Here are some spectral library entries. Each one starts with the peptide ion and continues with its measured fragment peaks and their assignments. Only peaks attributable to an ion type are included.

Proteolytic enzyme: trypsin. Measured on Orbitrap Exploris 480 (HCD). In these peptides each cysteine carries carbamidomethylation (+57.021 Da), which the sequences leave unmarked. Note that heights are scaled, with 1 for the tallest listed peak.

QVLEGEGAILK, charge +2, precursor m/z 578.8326
129.0653/0.09 "int GA"
129.1015/0.65 "y1-H2O"
130.0855/0.41 "y1-NH3"
147.1120/0.51 "y1"
185.1639/0.14 "int VL-CO"
199.1797/0.12 "int IL-CO"
200.1382/1.00 "a2"
210.1225/0.24 "b2-H2O"
211.1043/0.09 "b2-NH3"
213.1590/0.07 "int VL"
215.1380/0.18 "int LE-CO"
227.1731/0.07 "int IL"
228.1332/0.34 "b2"
242.1487/0.10 "int GAI"
243.1320/0.19 "int LE"
260.1954/0.32 "y2"
300.1535/0.08 "int LEG"
315.1267/0.11 "int GEGA"
323.2058/0.07 "b3-H2O"
324.1893/0.13 "b3-NH3"
373.2785/0.15 "y3"
501.3361/0.20 "y5"
569.8246/0.24 "p-H2O^2"
687.4001/0.61 "y7"
695.3314/0.10 "b7-H2O"
766.3666/0.29 "b8-H2O"
798.4324/0.16 "y8-H2O"
816.4406/0.45 "y8"
879.4515/0.22 "b9-H2O"
929.5245/0.62 "y9"
ID confidence: high

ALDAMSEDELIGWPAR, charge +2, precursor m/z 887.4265
157.1330/0.71 "a2"
159.0910/0.57 "W immonium"
175.1182/0.77 "y1"
185.1275/0.56 "b2"
300.1535/0.77 "b3"
326.1787/0.31 "y3-NH3"
343.2050/0.74 "y3"
371.1882/0.30 "b4"
586.3063/0.80 "y5"
699.3852/0.23 "y6"
923.4901/0.18 "y8-H2O"
941.5125/0.25 "y8"
1056.5330/0.37 "y9"
1185.5825/0.28 "y10"
1272.6226/1.00 "y11"
1403.6682/0.50 "y12"
ID confidence: high